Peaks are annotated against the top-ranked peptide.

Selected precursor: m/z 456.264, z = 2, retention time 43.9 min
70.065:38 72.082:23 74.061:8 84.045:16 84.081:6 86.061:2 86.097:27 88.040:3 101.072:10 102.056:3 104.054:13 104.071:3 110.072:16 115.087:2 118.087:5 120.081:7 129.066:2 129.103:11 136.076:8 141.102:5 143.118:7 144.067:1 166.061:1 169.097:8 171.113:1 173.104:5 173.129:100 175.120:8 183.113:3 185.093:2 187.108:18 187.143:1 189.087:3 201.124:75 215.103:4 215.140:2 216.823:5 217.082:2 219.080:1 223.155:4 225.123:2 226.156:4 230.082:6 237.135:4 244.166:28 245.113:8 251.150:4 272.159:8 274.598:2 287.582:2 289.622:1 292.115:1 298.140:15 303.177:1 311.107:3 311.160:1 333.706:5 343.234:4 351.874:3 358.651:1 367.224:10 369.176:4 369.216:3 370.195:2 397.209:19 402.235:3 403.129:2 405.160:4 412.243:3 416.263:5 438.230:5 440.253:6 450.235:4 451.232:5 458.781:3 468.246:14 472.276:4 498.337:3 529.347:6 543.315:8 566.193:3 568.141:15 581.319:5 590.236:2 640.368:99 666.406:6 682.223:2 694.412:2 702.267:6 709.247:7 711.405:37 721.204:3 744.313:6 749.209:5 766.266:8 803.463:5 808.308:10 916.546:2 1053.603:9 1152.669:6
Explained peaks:
244.17: y2
343.23: y3
472.28: y4
543.32: y5
640.37: y6
711.41: y7
201.12: b2
272.16: b3
369.22: b4
440.25: b5
129.10: y1-H2O
226.16: y2-H2O
183.11: b2-H2O
173.13: a2
141.10: int(AP-CO)
169.10: int(AP)
298.14: int(PAE)
369.18: int(APAE)
397.21: int(PAEV)
70.07: immonium P
72.08: immonium V
84.05: immonium E-H2O
84.08: immonium K-NH3
86.10: immonium L/I
102.06: immonium E
What it could be: {"SLAPAEVPK": "99%"}
Molecular formula: C41H70N10O13 | Matched intensity: 61% | Backbone bonds with an ion: 6 of 8 | Measured neutral mass: 910.513 Da | Residues whose order the peaks leave open: S1-L2, P8-K9

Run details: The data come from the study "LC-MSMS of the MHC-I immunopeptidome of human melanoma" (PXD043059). Species sampled: Homo sapiens. Sample conditions: extract: MHC class I immunoprecipitated peptides. Prep note: protease digestion skipped. MS used: orbitrap.